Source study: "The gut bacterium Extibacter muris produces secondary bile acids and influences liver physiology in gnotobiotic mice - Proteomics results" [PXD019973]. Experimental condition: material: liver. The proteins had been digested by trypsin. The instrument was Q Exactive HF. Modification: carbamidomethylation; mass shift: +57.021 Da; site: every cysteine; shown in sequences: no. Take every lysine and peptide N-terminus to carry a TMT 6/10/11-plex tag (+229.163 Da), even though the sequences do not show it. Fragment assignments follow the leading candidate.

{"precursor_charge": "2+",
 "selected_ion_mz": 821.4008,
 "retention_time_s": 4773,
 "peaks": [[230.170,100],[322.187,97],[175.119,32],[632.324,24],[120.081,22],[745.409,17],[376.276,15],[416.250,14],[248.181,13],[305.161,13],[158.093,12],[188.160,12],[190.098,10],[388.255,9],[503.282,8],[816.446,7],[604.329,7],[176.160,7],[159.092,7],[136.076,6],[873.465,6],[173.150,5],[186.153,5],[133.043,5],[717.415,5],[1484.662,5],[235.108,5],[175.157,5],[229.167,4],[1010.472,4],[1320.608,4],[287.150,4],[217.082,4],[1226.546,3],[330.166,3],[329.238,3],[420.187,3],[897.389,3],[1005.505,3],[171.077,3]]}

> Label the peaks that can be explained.
175.119 (y1 +R), 322.187 (y2 +F), 897.389 (y8), 1010.472 (y9 +L), 1226.546 (y11 +SE), 416.250 (b1 +W), 503.282 (b2 +S), 632.324 (b3 +E), 745.409 (b4 +L), 816.446 (b5 +A), 873.465 (b6 +G), 1320.608 (b10), 158.093 (y1-NH3), 305.161 (y2-NH3), 420.187 (y3-NH3), 388.255 (a1), 604.329 (a3), 717.415 (a4), 217.082 (internal SE), 330.166 (internal SEL), 120.081 (imm(F)), 133.043 (imm(C(cam))), 159.092 (imm(W)), 230.170 (cleaved tag)

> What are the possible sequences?
1) WSELAGCTADFR [99%]

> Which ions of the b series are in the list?
b1, b2, b3, b4, b5, b6 and b10.

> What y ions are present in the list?
y1, y2, y8, y9 and y11.

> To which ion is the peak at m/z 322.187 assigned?
The peak at m/z 322.187 is y2: the last 2 residues (FR), charge 1+.